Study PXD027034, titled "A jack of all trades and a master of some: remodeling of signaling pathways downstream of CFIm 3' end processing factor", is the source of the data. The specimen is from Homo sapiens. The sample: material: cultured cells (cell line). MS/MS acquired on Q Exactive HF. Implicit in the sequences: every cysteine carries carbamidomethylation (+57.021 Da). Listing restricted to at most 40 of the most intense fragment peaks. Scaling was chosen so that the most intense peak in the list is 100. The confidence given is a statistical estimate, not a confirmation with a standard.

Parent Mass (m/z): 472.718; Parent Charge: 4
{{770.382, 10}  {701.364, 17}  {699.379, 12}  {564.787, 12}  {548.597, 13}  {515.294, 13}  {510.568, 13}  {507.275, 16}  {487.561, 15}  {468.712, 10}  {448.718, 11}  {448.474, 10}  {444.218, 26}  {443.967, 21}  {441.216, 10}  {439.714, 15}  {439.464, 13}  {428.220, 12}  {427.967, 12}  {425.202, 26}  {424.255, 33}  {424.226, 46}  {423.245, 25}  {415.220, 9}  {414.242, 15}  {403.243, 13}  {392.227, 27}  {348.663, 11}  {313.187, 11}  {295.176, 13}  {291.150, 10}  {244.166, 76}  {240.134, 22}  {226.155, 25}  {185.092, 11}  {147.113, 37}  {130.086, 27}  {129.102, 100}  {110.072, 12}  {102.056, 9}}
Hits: no peptide assigned
Measured neutral mass: 1886.843 Da